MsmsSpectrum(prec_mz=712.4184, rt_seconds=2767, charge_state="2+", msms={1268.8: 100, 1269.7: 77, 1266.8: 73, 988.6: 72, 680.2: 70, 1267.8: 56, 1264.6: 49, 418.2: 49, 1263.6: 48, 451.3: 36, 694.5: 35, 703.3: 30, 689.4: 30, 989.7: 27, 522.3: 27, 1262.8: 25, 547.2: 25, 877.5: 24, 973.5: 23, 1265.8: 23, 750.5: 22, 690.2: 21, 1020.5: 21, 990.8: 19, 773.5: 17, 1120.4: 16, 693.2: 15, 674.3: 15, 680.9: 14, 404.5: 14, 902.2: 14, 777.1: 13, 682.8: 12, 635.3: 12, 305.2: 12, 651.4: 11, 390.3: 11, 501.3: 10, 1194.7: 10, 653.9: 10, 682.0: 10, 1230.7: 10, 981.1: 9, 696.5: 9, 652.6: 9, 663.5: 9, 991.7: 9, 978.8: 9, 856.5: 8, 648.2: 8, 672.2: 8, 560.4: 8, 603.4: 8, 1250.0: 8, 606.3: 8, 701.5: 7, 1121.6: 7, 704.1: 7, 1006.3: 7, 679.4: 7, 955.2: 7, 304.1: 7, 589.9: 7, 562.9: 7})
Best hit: (+304.21)-IT(+27.99)PEEAK(+304.21)
Est. probability: 90%
Modified residues: a TMTpro tag on the N-terminus, formylation on T2 and a TMTpro tag on K7
Monoisotopic mass: 1422.8215 Da
Intensity explained: 18%
Bonds covered: 5 of 6
Marked peaks: 390.3 is a1; 418.2 is b1; 451.3 is y1; 522.3 is y2; 547.2 is b2; 651.4 is y3; 703.3 is precursor-H2O++; 773.5 is b4; 877.5 is y5; 973.5 is b6

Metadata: The material is from Mus musculus. Recorded for this sample: material: liver; mixed channels: liver from 8 mouse strains (129S1/SvImJ, A/J, C57BL/6J, CAST/EiJ, NOD/ShiLtJ, NZO/HlLtJ, PWK/PhJ, WSB/EiJ). Protease used: trypsin. Data were collected with CID fragmentation on Orbitrap Eclipse. Fragment m/z values are accurate only to about 0.5.